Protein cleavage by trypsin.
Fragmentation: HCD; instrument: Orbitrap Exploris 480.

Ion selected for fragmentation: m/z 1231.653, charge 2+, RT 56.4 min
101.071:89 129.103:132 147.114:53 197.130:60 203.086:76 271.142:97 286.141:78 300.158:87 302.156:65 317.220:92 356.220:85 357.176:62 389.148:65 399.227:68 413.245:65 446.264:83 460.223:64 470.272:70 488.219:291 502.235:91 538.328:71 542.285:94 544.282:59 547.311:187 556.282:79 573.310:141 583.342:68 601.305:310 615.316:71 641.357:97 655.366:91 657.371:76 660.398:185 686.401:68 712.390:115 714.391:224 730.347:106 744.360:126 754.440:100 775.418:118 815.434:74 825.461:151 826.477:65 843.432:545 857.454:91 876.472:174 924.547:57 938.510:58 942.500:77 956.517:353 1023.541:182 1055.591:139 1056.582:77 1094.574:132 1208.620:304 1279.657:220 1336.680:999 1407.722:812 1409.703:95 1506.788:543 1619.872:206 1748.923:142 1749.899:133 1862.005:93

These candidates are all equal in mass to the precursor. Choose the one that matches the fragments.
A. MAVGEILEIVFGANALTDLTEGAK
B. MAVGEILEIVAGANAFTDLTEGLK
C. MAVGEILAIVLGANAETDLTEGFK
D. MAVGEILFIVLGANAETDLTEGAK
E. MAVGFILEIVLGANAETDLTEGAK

Chosen: B (MAVGEILEIVAGANAFTDLTEGLK).

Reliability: 99%
Fragment assignments: y(1)-H2O = 129.103, y(1) = 147.114, b(2) = 203.086, int. VGE = 286.141, int. GEI = 300.158, b(3) = 302.156, y(3) = 317.220, int. EIL = 356.220, int. AVGE = 357.176, int. VGEI = 399.227, int. GEIL = 413.245, y(4) = 446.264, a(5) = 460.223, b(5) = 488.219, y(5) = 547.311, a(6) = 573.310, b(6) = 601.305, y(6) = 660.398, b(7) = 714.391, y(7) = 775.418, a(8) = 815.434, b(8) = 843.432, y(8) = 876.472, b(9)-H2O = 938.510, b(9) = 956.517, y(9) = 1023.541, b(10) = 1055.591, y(10) = 1094.574, y(11) = 1208.620, y(12) = 1279.657, y(13) = 1336.680, y(14) = 1407.722, y(15) = 1506.788, y(16) = 1619.872, y(17) = 1748.923, y(18) = 1862.005